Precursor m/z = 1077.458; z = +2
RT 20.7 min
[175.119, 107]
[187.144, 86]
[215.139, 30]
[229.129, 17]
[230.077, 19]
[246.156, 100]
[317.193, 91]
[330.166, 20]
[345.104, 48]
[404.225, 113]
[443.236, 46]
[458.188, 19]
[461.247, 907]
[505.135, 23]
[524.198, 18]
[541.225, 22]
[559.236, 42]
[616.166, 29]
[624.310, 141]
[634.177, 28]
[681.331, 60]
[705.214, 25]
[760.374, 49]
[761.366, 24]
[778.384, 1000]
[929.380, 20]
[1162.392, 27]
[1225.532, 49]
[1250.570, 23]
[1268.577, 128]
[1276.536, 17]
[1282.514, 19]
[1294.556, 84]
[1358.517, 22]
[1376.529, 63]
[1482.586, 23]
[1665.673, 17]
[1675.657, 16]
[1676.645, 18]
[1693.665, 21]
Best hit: TIDNDLAETDHC(triox)PGYGSAAR
Probability correct: 0.90
PTMs: trioxidation on C12; Chemical formula: C86H132N26O37S; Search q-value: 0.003; Protein: Pyrophosphate--fructose 6-phosphate 1-phosphotransferase (pfp, L7VQ55); Protein positions: 143-162; Species: Thermoclostridium stercorarium; Neutral mass: 2152.901 Da; Order not shown by the fragments: T1-I2, N4-D5, A7-E8, T9-H11
What each peak is: 778.384 -> y8, 461.247 -> y5, 624.310 -> y6, 404.225 -> y4, 175.119 -> y1, 246.156 -> y2, 317.193 -> y3, 187.144 -> a2, 1376.529 -> b12, 681.331 -> y7, 760.374 -> y8-H2O, 1225.532 -> b11, 345.104 -> DND internal, 443.236 -> y5-H2O, 559.236 -> b5, 215.139 -> b2, 1482.586 -> y14, 505.135 -> TDHC(triox) internal, 1358.517 -> b12-H2O, 541.225 -> b5-H2O, 1693.665 -> b15, 929.380 -> y9, 330.166 -> b3, 458.188 -> IDND internal, 230.077 -> DN internal, 1282.514 -> y12, 1676.645 -> b15-NH3, 229.129 -> y2-NH3, 1665.673 -> a15, 1675.657 -> b15-H2O

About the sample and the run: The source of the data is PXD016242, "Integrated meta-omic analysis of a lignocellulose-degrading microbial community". Peptides were produced with trypsin as the protease. Spectra were recorded on Q Exactive using HCD fragmentation.